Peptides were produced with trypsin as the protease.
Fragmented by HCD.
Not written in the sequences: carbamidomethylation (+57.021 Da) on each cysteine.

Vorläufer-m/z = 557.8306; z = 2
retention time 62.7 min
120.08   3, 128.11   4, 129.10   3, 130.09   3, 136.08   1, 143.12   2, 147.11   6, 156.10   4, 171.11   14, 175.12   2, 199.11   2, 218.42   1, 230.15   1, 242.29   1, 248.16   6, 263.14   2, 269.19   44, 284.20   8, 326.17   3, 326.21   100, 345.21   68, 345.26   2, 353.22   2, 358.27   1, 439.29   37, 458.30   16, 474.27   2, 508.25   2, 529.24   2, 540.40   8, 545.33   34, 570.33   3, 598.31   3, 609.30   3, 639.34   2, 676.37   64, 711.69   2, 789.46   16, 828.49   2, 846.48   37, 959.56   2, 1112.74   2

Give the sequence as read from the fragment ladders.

The uncharged mass of the precursor at m/z 557.8306 (2+) is 1113.647 Da.

Starting from water plus a proton (19.018), the y series reads from the C-terminus:
y1 147.11: +128.09 = K
y2 248.16: +101.05 = T
y3 345.21: +97.05 = P
y4 458.30: +113.09 = L/I
y5 545.33: +87.03 = S
y6 676.37: +131.04 = M
y7 789.46: +113.09 = L/I
y8 846.48: +57.02 = G
y9 959.56: +113.08 = L/I
Delta mass, final y ion to intact peptide (MH+): 155.09 = L/I with the terminal +42.01

b ions, from the N-terminus, starting at a proton (1.007):
b1 156.10: +155.09 = L/I with the terminal +42.01
b2 269.19: +113.09 = L/I
b3 326.21: +57.02 = G
b4 439.29: +113.08 = L/I
b5 570.33: +131.04 = M

The matching peptide is [Acetyl]-LLGLMSLPTK; 1113.647 Da is its calculated mass. The mass differences alone cannot distinguish L from I.

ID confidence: 0.99
Marked peaks: 147.11 y(1) | 248.16 y(2) | 345.21 y(3) | 458.30 y(4) | 545.33 y(5) | 676.37 y(6) | 789.46 y(7) | 846.48 y(8) | 959.56 y(9) | 156.10 b(1) | 269.19 b(2) | 326.21 b(3) | 439.29 b(4) | 570.33 b(5) | 129.10 y(1)-H2O | 130.09 y(1)-NH3 | 230.15 y(2)-H2O | 128.11 a(1) | 143.12 int LG-CO | 171.11 int LG | 199.11 int PT | 284.20 int LGL